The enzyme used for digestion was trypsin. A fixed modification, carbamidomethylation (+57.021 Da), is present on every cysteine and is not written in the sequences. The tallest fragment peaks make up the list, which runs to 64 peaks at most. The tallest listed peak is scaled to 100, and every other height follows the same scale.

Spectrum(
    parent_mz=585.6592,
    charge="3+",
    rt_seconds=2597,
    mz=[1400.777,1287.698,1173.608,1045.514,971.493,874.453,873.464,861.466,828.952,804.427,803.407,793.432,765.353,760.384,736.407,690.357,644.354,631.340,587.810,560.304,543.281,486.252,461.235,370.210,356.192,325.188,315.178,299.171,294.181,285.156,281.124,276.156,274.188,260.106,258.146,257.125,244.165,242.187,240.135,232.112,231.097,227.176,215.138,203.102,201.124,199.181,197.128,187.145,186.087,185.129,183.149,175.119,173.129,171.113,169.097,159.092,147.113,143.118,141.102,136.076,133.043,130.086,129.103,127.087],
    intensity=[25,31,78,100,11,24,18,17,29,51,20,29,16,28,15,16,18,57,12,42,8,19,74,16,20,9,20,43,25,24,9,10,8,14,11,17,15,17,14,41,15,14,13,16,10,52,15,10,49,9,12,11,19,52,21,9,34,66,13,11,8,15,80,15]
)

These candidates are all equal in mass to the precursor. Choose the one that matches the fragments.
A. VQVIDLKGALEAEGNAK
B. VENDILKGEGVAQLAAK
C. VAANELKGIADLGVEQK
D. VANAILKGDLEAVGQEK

VANAILKGDLEAVGQEK, listed as D. Number of matched b and y ions: 1 for A, 1 for B, 4 for C and 12 for D.

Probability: 99%
Annotation:
  129.103 y1-H2O
  130.086 y1-NH3
  143.118 a2
  147.113 y1
  171.113 b2
  257.125 ANA internal
  258.146 y2-H2O
  276.156 y2
  285.156 b3
  299.171 NAI internal
  356.192 b4
  370.210 ANAI internal
  461.235 y4
  543.281 y5-NH3
  560.304 y5
  631.340 y6
  760.384 y7
  873.464 y8
  1045.514 y10
  1173.608 y11